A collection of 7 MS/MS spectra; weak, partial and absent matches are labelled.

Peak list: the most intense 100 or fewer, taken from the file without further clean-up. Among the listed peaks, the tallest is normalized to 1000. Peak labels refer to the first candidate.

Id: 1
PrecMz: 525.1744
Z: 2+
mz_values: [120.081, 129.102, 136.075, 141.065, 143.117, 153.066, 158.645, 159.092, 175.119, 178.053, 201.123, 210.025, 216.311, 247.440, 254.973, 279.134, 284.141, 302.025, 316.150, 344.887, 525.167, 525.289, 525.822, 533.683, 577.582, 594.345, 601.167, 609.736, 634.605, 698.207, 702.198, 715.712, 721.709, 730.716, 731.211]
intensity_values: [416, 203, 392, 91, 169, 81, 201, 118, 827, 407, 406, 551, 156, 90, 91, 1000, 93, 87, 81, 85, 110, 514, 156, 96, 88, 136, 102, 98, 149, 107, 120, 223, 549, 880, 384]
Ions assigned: no ion series assigned
Leading candidate: unassigned

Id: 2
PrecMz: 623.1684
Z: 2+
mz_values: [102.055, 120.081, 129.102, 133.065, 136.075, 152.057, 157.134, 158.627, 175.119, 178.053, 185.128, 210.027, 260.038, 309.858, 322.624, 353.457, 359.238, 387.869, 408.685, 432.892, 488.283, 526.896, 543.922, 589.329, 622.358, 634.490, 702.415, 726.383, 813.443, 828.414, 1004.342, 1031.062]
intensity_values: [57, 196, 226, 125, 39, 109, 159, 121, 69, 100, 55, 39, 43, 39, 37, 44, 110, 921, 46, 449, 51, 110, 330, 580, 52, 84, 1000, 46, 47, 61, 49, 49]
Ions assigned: no ion series assigned
Leading candidate: unidentified

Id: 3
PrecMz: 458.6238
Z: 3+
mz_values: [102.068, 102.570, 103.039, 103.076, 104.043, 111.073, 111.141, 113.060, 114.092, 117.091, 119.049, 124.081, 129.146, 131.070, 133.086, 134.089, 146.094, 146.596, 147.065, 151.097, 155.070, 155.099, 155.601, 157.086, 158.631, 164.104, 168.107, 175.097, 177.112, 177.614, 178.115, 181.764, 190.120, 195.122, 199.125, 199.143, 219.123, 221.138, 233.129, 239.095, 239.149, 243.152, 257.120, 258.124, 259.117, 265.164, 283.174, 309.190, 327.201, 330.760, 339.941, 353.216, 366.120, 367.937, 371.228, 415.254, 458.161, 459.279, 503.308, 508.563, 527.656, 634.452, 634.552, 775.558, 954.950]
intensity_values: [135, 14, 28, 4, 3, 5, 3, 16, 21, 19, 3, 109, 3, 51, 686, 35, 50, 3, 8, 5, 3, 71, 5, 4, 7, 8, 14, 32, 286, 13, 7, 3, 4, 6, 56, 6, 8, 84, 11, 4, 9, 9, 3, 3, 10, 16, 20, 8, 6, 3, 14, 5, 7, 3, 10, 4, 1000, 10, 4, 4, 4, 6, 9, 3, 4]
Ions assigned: no ion series assigned
Leading candidate: unidentified

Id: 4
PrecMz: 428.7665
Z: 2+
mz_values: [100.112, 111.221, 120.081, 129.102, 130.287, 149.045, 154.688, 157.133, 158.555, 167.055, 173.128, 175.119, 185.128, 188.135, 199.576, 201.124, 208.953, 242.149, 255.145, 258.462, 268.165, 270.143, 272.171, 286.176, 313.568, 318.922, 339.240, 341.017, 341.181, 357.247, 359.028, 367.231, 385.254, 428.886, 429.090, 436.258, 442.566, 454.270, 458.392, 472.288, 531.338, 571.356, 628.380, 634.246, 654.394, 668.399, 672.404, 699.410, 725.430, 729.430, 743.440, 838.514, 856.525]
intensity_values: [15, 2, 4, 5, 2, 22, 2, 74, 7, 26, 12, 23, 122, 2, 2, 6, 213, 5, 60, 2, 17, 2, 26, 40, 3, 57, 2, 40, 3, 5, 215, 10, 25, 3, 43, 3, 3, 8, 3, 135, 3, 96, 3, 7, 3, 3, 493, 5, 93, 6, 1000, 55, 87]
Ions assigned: 175.119 y1 | 272.171 y2 | 672.404 y6 | 743.440 y7 | 185.128 b2 | 255.145 y2-NH3 | 654.394 y6-H2O | 725.430 y7-H2O | 157.133 a2 | 856.525 parent
Leading candidate: LASVLTPR
Estimated probability: 65%
Next best: LASVITPR (prob. 10%); another sequence or form (prob. 25%)

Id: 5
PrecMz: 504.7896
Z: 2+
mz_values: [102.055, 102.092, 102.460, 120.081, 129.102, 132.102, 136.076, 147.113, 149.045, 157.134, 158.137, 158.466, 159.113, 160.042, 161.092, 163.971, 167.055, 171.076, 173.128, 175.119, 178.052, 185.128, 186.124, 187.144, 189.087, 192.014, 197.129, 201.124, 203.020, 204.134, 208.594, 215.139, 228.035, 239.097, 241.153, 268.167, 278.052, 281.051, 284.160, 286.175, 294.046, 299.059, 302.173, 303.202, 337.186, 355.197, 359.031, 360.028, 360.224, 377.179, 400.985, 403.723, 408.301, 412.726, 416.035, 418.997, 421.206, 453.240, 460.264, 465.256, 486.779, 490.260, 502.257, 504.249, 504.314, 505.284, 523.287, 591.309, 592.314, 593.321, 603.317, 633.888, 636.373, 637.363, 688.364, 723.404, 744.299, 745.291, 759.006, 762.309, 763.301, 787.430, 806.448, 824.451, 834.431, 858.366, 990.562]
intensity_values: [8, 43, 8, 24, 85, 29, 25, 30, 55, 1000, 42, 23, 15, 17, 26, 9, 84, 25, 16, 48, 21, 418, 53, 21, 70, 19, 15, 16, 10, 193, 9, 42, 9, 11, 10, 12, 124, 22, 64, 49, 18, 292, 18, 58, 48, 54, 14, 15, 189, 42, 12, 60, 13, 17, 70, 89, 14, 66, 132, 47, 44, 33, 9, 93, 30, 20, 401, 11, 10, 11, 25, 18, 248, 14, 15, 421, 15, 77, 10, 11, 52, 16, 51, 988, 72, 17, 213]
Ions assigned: no ion series assigned
Leading candidate: no reliable match

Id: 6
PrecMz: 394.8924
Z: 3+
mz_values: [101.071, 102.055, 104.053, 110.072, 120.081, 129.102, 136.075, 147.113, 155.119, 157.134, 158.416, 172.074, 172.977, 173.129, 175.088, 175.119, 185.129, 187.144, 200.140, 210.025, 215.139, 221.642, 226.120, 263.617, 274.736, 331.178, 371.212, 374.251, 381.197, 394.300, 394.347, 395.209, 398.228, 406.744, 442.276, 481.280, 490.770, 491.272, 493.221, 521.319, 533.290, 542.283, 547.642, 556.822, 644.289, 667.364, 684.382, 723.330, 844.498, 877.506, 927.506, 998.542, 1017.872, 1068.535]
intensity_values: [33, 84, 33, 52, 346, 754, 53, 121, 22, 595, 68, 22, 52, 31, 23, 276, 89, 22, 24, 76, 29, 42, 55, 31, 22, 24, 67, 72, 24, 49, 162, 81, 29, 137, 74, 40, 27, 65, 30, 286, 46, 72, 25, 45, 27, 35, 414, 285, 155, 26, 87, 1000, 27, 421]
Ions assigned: no ion series assigned
Leading candidate: unidentified

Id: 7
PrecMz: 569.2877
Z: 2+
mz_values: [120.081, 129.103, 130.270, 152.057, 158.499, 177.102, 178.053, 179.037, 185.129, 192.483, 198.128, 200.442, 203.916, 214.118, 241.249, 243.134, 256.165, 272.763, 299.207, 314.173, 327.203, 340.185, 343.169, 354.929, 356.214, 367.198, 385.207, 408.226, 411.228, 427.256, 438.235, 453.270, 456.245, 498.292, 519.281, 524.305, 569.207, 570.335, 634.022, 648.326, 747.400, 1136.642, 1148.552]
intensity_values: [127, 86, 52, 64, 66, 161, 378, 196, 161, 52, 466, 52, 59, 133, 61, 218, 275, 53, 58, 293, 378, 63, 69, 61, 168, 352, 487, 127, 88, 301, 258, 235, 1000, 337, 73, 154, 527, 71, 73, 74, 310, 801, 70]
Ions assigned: no ion series assigned
Leading candidate: unassigned

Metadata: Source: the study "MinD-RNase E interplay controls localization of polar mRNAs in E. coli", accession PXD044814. The sample is from Escherichia coli. The peptides result from digestion with trypsin. Which instrument? Q Exactive Plus. Where isotope peaks gave a fragment's charge, it was converted to its singly charged m/z.